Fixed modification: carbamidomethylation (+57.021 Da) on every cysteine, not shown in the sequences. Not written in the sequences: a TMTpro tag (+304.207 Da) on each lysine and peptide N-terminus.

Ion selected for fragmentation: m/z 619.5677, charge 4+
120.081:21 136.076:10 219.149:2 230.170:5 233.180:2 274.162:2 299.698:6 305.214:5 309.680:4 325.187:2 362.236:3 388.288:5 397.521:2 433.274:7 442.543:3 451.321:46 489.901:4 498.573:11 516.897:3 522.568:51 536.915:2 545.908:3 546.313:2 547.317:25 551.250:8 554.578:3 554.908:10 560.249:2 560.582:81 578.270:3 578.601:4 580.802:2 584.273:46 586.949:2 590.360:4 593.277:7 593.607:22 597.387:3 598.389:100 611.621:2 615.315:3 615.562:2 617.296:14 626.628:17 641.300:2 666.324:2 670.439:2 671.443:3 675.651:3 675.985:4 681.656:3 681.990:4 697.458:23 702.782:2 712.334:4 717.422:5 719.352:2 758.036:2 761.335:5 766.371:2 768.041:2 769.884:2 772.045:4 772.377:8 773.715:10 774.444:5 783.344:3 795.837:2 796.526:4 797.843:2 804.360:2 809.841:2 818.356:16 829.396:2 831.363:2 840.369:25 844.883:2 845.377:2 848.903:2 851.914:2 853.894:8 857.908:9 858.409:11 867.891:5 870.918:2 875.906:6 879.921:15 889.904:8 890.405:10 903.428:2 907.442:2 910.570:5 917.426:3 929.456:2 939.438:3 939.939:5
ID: GANAVGYTNYPDNVVFK, carrying a calcium ion in place of two protons (+37.947 Da) at an undetermined site [highly likely]
Observed mass: 2474.242 Da
Fragment assignments: 451.32 = y1; 598.39 = y2; 299.70 = y2²⁺; 697.46 = y3; 796.53 = y4; 910.57 = y5; 580.80 = y7²⁺; 719.35 = y9²⁺; 769.88 = y10²⁺; 879.92 = y12²⁺; 929.46 = y13²⁺; 362.24 = b1; 433.27 = b2; 547.32 = b3; 717.42 = b5; 774.44 = b6; 870.92 = y12-H2O²⁺; 615.32 = p-NH3⁴⁺; 120.08 = immonium F; 136.08 = immonium Y; 305.21 = tag ion; 615.56 = p-NH3⁴⁺ M+1

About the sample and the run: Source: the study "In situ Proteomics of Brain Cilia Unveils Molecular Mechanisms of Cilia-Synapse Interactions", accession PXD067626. Taxon: Mus musculus. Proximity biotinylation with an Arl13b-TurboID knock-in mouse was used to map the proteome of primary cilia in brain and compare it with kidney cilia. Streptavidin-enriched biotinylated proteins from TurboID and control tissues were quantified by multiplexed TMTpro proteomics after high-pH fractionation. enzyme=trypsin. MS/MS fragmentation: HCD.